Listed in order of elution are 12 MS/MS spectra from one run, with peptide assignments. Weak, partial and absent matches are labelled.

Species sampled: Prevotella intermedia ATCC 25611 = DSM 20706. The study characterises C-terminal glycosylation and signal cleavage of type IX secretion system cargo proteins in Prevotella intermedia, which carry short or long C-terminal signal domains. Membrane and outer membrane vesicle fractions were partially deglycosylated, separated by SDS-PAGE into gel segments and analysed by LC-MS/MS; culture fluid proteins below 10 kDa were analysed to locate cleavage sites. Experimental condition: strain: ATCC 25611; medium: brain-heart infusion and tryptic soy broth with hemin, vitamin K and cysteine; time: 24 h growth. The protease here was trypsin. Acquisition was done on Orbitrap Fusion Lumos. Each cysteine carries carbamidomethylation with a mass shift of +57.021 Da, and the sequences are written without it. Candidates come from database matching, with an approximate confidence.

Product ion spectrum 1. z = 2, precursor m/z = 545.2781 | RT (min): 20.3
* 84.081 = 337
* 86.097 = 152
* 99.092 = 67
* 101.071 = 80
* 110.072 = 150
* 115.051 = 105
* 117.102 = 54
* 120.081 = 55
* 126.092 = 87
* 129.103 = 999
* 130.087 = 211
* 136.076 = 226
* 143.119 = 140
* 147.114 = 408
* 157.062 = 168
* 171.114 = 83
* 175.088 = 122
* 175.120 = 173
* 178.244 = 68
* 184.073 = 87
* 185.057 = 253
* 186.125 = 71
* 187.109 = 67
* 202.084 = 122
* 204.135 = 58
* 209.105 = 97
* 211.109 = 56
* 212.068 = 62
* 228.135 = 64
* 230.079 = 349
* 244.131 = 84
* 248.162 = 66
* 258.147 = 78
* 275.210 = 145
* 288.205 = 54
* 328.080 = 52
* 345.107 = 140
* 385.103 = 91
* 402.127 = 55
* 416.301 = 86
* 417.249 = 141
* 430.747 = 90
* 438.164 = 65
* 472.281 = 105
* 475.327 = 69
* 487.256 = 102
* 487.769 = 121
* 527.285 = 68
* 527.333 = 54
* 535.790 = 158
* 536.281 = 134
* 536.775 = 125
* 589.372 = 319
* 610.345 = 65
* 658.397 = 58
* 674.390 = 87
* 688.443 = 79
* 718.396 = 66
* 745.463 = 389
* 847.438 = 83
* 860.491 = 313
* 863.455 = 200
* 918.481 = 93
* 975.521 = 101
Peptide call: NN[Deamidated]DGVNSLKK [more likely than not, 65%]; else N[Deamidated]NDGVNSLKK [less likely, 35%]
Positional isomers that this scan does not fully resolve.
Peaks accounted for under the best match: y(1) +K = 147.114, y(2) +K = 275.210, y(4) +SL = 475.327, y(5) +N = 589.372, y(6) +V = 688.443, y(7) +G = 745.463, y(8) +D = 860.491, y(8)++ = 430.747, y(9) +N[Deamidated] = 975.521, b(2) +NN[Deamidated] = 230.079, b(3) +D = 345.107, b(4) +G = 402.127, y(1)-H2O = 129.103, y(1)-NH3 = 130.087, b(2)-H2O = 212.068, b(3)-NH3 = 328.080, b(4)-NH3 = 385.103, a(2) = 202.084, p-H2O++ = 536.281, p-NH3++ = 536.775, K-NH3 immonium = 84.081, L/I immonium = 86.097

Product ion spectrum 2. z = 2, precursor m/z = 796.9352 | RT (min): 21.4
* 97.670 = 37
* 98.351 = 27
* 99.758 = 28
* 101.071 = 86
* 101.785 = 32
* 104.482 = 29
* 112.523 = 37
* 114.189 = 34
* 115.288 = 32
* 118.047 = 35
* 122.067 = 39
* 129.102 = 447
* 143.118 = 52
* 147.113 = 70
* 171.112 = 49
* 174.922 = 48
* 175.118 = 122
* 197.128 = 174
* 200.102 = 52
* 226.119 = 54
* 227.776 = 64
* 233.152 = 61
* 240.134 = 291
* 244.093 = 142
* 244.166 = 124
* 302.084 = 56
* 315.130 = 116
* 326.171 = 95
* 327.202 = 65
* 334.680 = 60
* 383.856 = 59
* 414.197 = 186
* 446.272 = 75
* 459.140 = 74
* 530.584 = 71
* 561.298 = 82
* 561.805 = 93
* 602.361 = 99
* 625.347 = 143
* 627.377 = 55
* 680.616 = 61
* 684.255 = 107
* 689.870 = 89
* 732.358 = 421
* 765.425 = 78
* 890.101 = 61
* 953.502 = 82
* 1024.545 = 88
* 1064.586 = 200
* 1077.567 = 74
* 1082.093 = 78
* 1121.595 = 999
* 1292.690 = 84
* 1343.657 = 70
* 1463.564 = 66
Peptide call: VAQDIGNKYGVGNKK selected as M+2 [highly likely, 90%]
Residues the ladder does not order: V1-A2, G6-K8, G10-V11, G12-K14
Peaks accounted for: y(1) +K = 147.113, y(4) +GNK = 446.272, y(6) +GV = 602.361, y(7) +Y = 765.425, y(10) +GNK = 1064.586, y(12) +DI = 1292.690, b(2) +VA = 171.112, b(4) +QD = 414.197, y(1)-H2O = 129.102, a(2) = 143.118, Q immonium = 101.071

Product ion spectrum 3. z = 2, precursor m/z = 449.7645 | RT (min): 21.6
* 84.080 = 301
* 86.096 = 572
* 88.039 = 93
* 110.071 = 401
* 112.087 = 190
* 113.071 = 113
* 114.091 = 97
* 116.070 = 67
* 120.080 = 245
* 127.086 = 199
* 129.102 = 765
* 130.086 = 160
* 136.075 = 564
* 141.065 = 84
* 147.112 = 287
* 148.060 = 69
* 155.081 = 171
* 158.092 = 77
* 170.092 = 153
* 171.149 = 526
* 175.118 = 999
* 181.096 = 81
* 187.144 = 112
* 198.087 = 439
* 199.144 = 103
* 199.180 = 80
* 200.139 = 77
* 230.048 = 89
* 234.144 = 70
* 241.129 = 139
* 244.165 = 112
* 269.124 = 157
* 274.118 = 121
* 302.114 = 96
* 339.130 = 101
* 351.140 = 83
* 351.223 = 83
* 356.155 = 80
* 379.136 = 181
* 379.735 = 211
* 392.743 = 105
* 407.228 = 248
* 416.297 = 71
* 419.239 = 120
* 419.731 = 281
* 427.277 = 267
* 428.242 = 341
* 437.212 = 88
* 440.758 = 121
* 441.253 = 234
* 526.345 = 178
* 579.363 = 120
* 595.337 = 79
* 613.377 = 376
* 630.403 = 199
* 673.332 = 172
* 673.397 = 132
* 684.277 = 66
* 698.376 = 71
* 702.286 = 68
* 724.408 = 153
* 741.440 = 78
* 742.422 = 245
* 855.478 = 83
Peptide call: [Delta:H(2)C(2)]-NGASVLRR [highly likely, 85%]
Precursor error: -0.0 ppm
Residues the ladder does not order: V5-R7
Peaks accounted for: y(1) +R = 175.118, y(5) = 630.403, y(6)++ +A = 351.223, y(7)++ +G = 379.735, b(1) +[Delta:H(2)C(2)]-N = 141.065, b(2) +G = 198.087, b(3) +A = 269.124, b(4) +S = 356.155, b(7) +VLR = 724.408, y(1)-NH3 = 158.092, y(3)-NH3 = 427.277, y(4)-NH3 = 526.345, y(5)-NH3 = 613.377, y(7)-NH3 = 741.440, b(4)-NH3 = 339.130, b(5)-H2O = 437.212, a(1) = 113.071, a(2) = 170.092, a(3) = 241.129, p-H2O++ = 440.758, p-NH3++ = 441.253, L/I immonium = 86.096, R-NH3 immonium = 112.087

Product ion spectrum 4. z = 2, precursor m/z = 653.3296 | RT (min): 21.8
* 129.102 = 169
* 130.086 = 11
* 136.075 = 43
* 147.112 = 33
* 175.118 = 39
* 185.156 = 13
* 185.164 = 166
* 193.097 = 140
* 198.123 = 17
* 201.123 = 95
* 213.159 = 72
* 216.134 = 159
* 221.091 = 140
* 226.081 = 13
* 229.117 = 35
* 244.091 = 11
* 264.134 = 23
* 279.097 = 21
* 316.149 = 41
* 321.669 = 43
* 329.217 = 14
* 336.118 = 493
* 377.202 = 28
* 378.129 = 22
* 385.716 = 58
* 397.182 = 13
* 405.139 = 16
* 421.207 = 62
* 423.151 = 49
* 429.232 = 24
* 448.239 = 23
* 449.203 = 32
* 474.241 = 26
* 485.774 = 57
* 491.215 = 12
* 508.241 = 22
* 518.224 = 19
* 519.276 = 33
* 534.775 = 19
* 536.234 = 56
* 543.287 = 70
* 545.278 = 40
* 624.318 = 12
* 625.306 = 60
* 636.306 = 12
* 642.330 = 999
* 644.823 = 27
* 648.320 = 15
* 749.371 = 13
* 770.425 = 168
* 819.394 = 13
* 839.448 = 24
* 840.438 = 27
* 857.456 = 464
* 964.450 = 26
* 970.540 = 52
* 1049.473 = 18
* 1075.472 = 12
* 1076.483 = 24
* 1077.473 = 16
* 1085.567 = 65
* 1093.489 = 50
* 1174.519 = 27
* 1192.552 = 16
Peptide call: GYDISKPANNAR [almost certain, 99%]
Precursor error: -2.0 ppm
Specificity: one end was not made by the enzyme
Residues the ladder does not order: G1-Y2, N9-A11
Peaks accounted for: y(1) +R = 175.118, y(4) +NNA = 474.241, y(5) +A = 545.278, y(6) +P = 642.330, y(6)++ = 321.669, y(7) +K = 770.425, y(7)++ = 385.716, y(8) +S = 857.456, y(8)++ = 429.232, y(9) +I = 970.540, y(9)++ = 485.774, y(10) +D = 1085.567, y(10)++ = 543.287, b(2) +GY = 221.091, b(3) +D = 336.118, b(4) +I = 449.203, b(5) +S = 536.234, y(6)-NH3 = 625.306, y(7)-NH3++ = 377.202, y(8)-H2O = 839.448, y(8)-NH3 = 840.438, y(10)-NH3++ = 534.775, b(5)-H2O = 518.224, a(2) = 193.097, a(4) = 421.207, a(5) = 508.241, p-NH3++ = 644.823, SK-H2O internal = 198.123, IS internal = 201.123, SK internal = 216.134, DI internal = 229.117, YD internal = 279.097, DIS internal = 316.149, ISK internal = 329.217, PANN internal = 397.182, Y immonium = 136.075

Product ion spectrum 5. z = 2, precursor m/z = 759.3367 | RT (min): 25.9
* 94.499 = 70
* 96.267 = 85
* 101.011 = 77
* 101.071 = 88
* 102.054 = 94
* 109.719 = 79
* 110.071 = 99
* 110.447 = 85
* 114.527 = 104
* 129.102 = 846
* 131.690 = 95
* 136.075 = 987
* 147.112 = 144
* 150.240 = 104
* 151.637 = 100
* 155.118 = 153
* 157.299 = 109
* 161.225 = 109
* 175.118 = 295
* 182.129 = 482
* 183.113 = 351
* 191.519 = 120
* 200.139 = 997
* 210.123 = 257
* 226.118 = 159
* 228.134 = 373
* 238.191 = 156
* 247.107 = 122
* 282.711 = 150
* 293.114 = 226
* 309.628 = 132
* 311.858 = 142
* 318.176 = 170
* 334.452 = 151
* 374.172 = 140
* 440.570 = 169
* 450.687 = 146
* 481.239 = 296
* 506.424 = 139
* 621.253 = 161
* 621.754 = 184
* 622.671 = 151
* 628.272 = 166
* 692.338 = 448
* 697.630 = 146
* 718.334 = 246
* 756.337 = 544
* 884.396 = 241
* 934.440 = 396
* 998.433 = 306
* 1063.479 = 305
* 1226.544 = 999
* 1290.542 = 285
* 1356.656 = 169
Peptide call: QVYENQGAM[Oxidation]YE[Methyl]R [highly likely, 90%]
Precursor error: -1.8 ppm
Residues the ladder does not order: Q1-V2, Y3-E4, G7-A8
Peaks accounted for: y(1) +R = 175.118, y(2) +E[Methyl] = 318.176, y(3) +Y = 481.239, y(4) +M[Oxidation] = 628.272, y(6) +GA = 756.337, y(7) +Q = 884.396, y(8) +N = 998.433, y(10) +YE = 1290.542, b(2) +QV = 228.134, y(6)-CH4SO = 692.338, y(8)-CH4SO = 934.440, y(9)-CH4SO = 1063.479, y(10)-CH4SO = 1226.544, b(2)-H2O = 210.123, b(3)-NH3 = 374.172, a(1) = 101.071, a(2) = 200.139, E immonium = 102.054, Y immonium = 136.075

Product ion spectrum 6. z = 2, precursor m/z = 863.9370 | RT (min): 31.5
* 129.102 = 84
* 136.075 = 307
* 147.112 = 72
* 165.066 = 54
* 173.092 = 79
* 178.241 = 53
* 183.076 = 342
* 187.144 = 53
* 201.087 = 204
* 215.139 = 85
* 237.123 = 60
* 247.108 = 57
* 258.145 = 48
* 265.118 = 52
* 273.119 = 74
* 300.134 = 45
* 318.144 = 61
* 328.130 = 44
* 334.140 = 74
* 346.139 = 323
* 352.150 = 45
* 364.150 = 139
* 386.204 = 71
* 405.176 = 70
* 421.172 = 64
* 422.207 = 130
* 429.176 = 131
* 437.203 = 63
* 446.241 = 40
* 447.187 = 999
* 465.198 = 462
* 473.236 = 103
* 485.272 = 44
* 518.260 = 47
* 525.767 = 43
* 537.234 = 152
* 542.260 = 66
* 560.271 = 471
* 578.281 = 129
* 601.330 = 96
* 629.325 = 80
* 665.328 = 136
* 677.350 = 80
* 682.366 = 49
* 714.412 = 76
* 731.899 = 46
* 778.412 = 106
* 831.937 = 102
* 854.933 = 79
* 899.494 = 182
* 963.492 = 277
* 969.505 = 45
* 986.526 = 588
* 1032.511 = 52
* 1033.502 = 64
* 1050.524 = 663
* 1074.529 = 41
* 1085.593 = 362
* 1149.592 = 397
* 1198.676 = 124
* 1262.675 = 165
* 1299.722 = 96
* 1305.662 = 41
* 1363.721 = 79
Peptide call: [Acetyl]-ASYTLVSGQLKDM[Oxidation]QK [highly likely, 90%]
Precursor error: -0.7 ppm
Residues the ladder does not order: A1-S2, G8-Q9, M13-Q14
Peaks accounted for: y(1) +K = 147.112, y(3) +M[Oxidation]Q = 422.207, y(4) +D = 537.234, y(5) +K = 665.328, y(6) +L = 778.412, y(8) +GQ = 963.492, y(9) +S = 1050.524, y(9)++ = 525.767, y(10) +V = 1149.592, y(11) +L = 1262.675, y(12) +T = 1363.721, y(12)++ = 682.366, b(2) +[Acetyl]-AS = 201.087, b(3) +Y = 364.150, b(4) +T = 465.198, b(5) +L = 578.281, b(6) +V = 677.350, b(12) = 1305.662, y(1)-H2O = 129.102, y(2)-NH3 = 258.145, y(3)-NH3 = 405.176, y(4)-CH4SO = 473.236, y(5)-CH4SO = 601.330, y(6)-CH4SO = 714.412, y(8)-CH4SO = 899.494, y(9)-CH4SO = 986.526, y(9)-H2O = 1032.511, y(9)-NH3 = 1033.502, y(10)-CH4SO = 1085.593, y(11)-CH4SO = 1198.676, y(12)-CH4SO = 1299.722, b(2)-H2O = 183.076, b(3)-H2O = 346.139, b(4)-H2O = 447.187, b(5)-H2O = 560.271, a(2) = 173.092, a(4) = 437.203, p-CH4SO++ = 831.937, p-H2O++ = 854.933, TL-CO internal = 187.144, TL internal = 215.139, YT-CO internal = 237.123, YT-H2O internal = 247.108, YT internal = 265.118, SGQ internal = 273.119, SYT-H2O internal = 334.140, SYT internal = 352.150, SGQL internal = 386.204, QLKD internal = 485.272, Y immonium = 136.075

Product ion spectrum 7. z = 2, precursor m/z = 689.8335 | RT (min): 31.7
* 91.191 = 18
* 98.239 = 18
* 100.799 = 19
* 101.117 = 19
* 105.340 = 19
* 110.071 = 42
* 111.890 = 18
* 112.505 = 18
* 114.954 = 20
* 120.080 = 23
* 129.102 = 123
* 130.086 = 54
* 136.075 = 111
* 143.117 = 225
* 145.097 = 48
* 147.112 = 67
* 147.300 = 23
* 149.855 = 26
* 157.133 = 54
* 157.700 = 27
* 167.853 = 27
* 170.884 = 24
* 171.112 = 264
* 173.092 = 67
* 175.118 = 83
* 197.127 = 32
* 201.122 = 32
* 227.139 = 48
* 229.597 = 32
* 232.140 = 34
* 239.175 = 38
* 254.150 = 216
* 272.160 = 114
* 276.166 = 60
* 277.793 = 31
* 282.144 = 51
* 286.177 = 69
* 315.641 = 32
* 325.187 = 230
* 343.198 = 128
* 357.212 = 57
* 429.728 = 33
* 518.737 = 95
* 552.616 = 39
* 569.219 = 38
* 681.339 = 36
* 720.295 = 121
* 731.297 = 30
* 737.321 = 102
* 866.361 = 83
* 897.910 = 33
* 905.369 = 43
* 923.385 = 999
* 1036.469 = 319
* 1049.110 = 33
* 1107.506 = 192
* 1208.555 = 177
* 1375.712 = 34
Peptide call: AVTAIGEW[Dioxidation]NETR [highly likely, 85%]
Precursor error: -0.0 ppm
Residues the ladder does not order: A1-V2, W8-E10
Peaks accounted for: y(1) +R = 175.118, y(2) +T = 276.166, y(5) +W[Dioxidation]NE = 737.321, y(6) +E = 866.361, y(7) +G = 923.385, y(8) +I = 1036.469, y(8)++ = 518.737, y(9) +A = 1107.506, y(10) +T = 1208.555, b(2) +AV = 171.112, b(3) +T = 272.160, b(4) +A = 343.198, y(5)-NH3 = 720.295, y(7)-H2O = 905.369, b(3)-H2O = 254.150, b(4)-H2O = 325.187, a(2) = 143.117, TA-CO internal = 145.097, TA internal = 173.092, VT internal = 201.122, TAI internal = 286.177

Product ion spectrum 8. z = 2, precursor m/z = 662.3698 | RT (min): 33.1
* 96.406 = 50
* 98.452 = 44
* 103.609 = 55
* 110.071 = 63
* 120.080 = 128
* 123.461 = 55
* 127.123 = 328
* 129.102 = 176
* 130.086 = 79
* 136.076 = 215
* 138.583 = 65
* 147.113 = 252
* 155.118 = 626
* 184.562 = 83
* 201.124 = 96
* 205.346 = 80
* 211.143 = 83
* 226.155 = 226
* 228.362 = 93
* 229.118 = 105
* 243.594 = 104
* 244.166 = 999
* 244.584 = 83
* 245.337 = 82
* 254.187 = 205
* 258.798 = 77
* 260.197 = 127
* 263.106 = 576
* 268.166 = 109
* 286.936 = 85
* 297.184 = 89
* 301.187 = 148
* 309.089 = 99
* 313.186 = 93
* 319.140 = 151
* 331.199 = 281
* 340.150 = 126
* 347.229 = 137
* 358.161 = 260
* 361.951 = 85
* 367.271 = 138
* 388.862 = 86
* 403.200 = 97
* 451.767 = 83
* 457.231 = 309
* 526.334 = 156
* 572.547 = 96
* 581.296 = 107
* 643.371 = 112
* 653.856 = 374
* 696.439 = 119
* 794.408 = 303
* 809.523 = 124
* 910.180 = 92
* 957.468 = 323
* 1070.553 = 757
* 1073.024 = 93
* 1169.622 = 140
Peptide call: [Delta:H(2)C(2)]-KVLYGGVSYSPK [highly likely, 85%]
Precursor error: +1.2 ppm
Residues the ladder does not order: G5-V7, S8-Y9
Peaks accounted for: y(1) +K = 147.113, y(2) +P = 244.166, y(3) +S = 331.199, y(5) +SY = 581.296, y(8) +GGV = 794.408, y(9) +Y = 957.468, y(10) +L = 1070.553, y(11) +V = 1169.622, b(1) +[Delta:H(2)C(2)]-K = 155.118, b(2) +V = 254.187, b(3) +L = 367.271, y(1)-H2O = 129.102, y(1)-NH3 = 130.086, y(2)-H2O = 226.155, y(3)-H2O = 313.186, a(1) = 127.123, p-NH3++ = 653.856, Y immonium = 136.076

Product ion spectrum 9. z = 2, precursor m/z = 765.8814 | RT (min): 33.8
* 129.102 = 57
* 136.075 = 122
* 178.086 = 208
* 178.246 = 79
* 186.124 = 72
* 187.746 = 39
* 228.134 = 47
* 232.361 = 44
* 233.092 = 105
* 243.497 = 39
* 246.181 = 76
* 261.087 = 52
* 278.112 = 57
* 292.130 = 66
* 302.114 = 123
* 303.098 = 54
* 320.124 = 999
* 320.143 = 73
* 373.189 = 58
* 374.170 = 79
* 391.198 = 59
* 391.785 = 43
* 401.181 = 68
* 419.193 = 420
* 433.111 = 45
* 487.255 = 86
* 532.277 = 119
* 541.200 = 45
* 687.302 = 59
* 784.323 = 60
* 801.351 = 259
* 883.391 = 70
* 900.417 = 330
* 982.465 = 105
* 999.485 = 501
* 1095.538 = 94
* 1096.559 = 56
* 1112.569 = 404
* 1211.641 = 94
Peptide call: [Acetyl]-YNVIVVNNHSSDK [more likely than not, 75%]
Peaks accounted for: y(6) = 687.302, y(7) +N = 801.351, y(7)++ = 401.181, y(8) +V = 900.417, y(9) +V = 999.485, y(10) +I = 1112.569, y(11) +V = 1211.641, b(2) +[Acetyl]-YN = 320.124, b(3) +V = 419.193, b(4) +I = 532.277, y(1)-H2O = 129.102, y(7)-NH3 = 784.323, y(8)-NH3 = 883.391, y(9)-NH3 = 982.465, b(2)-H2O = 302.114, b(2)-NH3 = 303.098, a(1) = 178.086, a(2) = 292.130, a(3) = 391.198, Y immonium = 136.075

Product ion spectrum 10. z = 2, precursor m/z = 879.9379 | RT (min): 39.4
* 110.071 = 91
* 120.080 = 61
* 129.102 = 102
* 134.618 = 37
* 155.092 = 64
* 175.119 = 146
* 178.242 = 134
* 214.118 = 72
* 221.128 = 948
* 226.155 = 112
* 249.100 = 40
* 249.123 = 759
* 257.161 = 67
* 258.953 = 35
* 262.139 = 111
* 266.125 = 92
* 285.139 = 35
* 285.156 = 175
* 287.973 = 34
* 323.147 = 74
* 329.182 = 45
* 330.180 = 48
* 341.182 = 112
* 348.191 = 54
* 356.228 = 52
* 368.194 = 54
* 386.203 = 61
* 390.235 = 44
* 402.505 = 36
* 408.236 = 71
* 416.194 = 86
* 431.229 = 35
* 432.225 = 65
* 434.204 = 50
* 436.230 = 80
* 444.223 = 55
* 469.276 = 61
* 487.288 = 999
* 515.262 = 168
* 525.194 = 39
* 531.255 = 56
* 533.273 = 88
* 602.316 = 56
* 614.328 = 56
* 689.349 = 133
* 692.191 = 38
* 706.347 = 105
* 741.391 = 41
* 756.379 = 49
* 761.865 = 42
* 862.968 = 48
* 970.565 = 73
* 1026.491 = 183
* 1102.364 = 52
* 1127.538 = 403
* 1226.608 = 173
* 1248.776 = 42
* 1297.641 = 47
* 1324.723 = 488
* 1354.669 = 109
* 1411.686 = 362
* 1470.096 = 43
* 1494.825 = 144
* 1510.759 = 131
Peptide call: TFVGGAVTFW[Trp->Kynurenin]SDPKDK [highly likely, 90%]
Precursor error: -0.7 ppm
Residues the ladder does not order: T1-F2, F9-W10, D15-K16
Peaks accounted for: y(2) +DK = 262.139, y(3) +K = 390.235, y(4) +P = 487.288, y(5) +D = 602.316, y(6) +S = 689.349, y(8) +FW[Trp->Kynurenin] = 1026.491, y(9) +T = 1127.538, y(10) +V = 1226.608, y(11) +A = 1297.641, y(12) +G = 1354.669, y(13) +G = 1411.686, y(13)++ = 706.347, y(14) +V = 1510.759, b(2) +TF = 249.123, b(3) +V = 348.191, b(6) +GGA = 533.273, y(1)-H2O = 129.102, y(4)-H2O = 469.276, b(3)-H2O = 330.180, b(5)-H2O = 444.223, b(6)-H2O = 515.262, b(7)-H2O = 614.328, a(2) = 221.128, VGG internal = 214.118, PK internal = 226.155, VGGA internal = 285.156, GAVT internal = 329.182, DPK internal = 341.182, F immonium = 120.080

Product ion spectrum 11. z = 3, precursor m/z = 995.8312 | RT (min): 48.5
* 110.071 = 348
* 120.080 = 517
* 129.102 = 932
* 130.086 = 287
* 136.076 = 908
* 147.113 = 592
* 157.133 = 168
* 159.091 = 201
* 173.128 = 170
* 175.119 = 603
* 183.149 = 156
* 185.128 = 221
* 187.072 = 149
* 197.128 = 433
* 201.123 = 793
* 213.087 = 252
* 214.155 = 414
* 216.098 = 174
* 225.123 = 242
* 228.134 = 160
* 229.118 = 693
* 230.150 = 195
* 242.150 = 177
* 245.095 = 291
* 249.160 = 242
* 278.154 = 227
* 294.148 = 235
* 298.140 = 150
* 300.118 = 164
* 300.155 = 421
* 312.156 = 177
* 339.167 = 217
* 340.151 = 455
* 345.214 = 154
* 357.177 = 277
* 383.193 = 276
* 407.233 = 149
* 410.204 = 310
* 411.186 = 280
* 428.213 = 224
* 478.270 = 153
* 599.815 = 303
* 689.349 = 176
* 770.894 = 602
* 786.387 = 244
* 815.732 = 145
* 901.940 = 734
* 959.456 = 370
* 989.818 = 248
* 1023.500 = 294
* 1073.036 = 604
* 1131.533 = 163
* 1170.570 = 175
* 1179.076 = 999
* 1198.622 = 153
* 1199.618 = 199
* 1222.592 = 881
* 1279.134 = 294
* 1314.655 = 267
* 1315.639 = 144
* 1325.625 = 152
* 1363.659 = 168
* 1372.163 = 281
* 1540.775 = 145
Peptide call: QLDALSPDVKDFDNLDYDRALELYR selected as M+1 [almost certain, 99%]
Residues the ladder does not order: Q1-L2, P7-D8, F12-D13, N14-D16, Y17-Y24
Peaks accounted for: y(1) +R = 175.119, y(9) = 1198.622, y(9)++ = 599.815, y(12) +NLD = 1540.775, y(12)++ = 770.894, y(14)++ +FD = 901.940, y(15)++ +D = 959.456, y(16)++ +K = 1023.500, y(17)++ +V = 1073.036, y(19)++ +PD = 1179.076, y(20)++ +S = 1222.592, y(21)++ +L = 1279.134, y(22)++ +A = 1314.655, y(23)++ +D = 1372.163, b(2) +QL = 242.150, b(3) +D = 357.177, b(4) +A = 428.213, y(19)-NH3++ = 1170.570, y(23)-NH3++ = 1363.659, b(2)-NH3 = 225.123, b(3)-H2O = 339.167, b(3)-NH3 = 340.151, b(4)-H2O = 410.204, b(4)-NH3 = 411.186, b(23)-NH3++ = 1315.639, a(2) = 214.155, p-NH3+++ = 989.818, AL-CO internal = 157.133, LS-CO internal = 173.128, AL internal = 185.128, DA internal = 187.072, LS internal = 201.123, PD internal = 213.087, NL internal = 228.134, LD internal = 229.118, SPD internal = 300.118, LDA internal = 300.155, PDV internal = 312.156, F immonium = 120.080, Y immonium = 136.076, y(9) isotope = 1199.618

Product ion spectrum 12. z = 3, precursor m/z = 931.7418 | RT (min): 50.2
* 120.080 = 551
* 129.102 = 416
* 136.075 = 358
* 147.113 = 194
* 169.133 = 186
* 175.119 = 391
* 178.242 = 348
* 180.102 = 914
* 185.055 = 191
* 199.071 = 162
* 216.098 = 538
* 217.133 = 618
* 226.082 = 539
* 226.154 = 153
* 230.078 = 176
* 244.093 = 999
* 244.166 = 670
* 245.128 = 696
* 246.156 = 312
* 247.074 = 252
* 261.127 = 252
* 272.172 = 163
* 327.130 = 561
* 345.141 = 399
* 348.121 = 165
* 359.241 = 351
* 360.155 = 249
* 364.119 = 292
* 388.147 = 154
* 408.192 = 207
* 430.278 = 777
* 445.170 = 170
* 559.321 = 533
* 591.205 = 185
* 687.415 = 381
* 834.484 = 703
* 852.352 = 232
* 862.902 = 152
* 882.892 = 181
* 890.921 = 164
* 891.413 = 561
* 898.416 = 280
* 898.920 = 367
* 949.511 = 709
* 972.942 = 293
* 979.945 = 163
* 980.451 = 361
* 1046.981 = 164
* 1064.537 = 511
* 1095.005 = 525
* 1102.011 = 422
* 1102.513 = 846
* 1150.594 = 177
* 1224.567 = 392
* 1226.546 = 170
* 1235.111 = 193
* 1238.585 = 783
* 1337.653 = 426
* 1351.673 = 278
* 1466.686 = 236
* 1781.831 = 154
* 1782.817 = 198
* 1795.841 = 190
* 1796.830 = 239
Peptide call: unknown